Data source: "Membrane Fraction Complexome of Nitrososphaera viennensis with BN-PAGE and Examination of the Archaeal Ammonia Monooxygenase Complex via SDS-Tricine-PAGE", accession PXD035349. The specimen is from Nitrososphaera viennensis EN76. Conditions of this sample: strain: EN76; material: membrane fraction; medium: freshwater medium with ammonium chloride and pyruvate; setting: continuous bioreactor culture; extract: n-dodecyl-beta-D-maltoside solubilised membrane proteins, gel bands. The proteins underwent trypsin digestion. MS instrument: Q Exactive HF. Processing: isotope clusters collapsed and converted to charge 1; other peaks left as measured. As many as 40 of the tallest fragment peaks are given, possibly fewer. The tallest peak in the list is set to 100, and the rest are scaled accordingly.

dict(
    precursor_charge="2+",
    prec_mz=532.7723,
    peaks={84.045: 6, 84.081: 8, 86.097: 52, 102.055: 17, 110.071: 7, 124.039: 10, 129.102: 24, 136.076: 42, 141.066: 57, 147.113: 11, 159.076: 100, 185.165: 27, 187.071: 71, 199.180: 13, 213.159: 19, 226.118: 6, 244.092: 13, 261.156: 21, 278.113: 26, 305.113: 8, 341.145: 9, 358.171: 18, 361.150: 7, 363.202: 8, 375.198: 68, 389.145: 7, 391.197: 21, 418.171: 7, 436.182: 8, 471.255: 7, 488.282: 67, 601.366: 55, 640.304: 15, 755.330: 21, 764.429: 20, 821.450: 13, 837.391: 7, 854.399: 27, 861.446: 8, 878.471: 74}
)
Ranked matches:
* GEGGYLINNK (99%)
PTMs: none | Chemical formula: C46H73N13O16 | Mass error: +0.2 ppm | Explained intensity: 74% | Backbone bonds with an ion: 8 of 9 | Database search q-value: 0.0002 | Protein: succinate dehydrogenase (sdhA, A0A060HMQ1) | Residues: 252-261 | Organism: Nitrososphaera viennensis | Precursor neutral mass: 1063.530 Da | Order taken from the database: G1-E2
Assigned peaks:
- 147.113: y1
- 261.156: y2
- 375.198: y3
- 488.282: y4
- 601.366: y5
- 764.429: y6
- 821.450: y7
- 878.471: y8
- 187.071: b2
- 244.092: b3
- 129.102: y1-H2O
- 358.171: y3-NH3
- 471.255: y4-NH3
- 861.446: y8-NH3
- 159.076: a2
- 278.113: GGY internal
- 391.197: GGYL internal
- 84.045: immonium E-H2O
- 84.081: immonium K-NH3
- 86.097: immonium L/I
- 102.055: immonium E
- 136.076: immonium Y